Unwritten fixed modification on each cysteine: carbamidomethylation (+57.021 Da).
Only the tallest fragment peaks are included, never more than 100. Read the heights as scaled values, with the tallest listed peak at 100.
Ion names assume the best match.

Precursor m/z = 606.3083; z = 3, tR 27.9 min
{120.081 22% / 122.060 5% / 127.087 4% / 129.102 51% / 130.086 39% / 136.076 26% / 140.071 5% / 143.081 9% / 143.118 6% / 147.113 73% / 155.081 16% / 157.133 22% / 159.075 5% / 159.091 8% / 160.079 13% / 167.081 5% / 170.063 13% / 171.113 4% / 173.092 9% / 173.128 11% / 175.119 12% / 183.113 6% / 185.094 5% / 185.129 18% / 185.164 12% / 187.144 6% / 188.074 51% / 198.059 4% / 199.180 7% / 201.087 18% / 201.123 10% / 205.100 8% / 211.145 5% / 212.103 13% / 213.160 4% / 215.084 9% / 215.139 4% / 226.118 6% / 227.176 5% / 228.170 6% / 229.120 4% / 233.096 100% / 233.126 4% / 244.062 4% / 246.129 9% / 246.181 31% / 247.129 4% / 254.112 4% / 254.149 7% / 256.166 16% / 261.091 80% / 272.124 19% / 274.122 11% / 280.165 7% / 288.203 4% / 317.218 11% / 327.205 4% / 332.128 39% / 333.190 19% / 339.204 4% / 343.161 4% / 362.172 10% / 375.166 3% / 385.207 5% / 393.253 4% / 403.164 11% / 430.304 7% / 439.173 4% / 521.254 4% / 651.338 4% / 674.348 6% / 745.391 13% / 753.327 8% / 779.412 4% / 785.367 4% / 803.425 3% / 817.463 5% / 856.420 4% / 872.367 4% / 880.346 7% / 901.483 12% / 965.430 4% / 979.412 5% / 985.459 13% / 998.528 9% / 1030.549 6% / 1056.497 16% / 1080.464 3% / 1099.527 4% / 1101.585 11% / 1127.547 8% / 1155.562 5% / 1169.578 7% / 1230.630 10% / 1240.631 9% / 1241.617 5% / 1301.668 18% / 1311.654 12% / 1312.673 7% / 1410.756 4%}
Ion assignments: [(147.11, "y1 +K"), (246.18, "y2 +V"), (317.22, "y3 +A"), (430.30, "y4 +L"), (1030.55, "y9"), (1101.59, "y10 +A"), (1230.63, "y11 +E"), (1301.67, "y12 +A"), (651.34, "y12²⁺"), (261.09, "b2 +ME"), (332.13, "b3 +A"), (403.16, "b4 +A"), (129.10, "y1-H2O"), (130.09, "y1-NH3"), (228.17, "y2-H2O"), (233.10, "a2"), (375.17, "a4"), (254.11, "internal-EAA-H2O"), (256.17, "internal-AAI"), (272.12, "internal-EAA"), (327.21, "internal-AAIA"), (385.21, "internal-EAAI")]
Plausible peptides:
1) MEAAIAEAEERGELAVK (almost certain)
Mods: none; Theoretical neutral mass: 1815.9037 Da; Precursor error: -0.3 ppm; Matched intensity: 45%; Bond coverage: 11 of 16; Order taken from the database: M1-E2, E9-E13

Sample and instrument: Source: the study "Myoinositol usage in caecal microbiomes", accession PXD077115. The sample material stems from Gallus gallus. Digestion enzyme: trypsin. Recorded with HCD fragmentation (instrument: Q Exactive HF).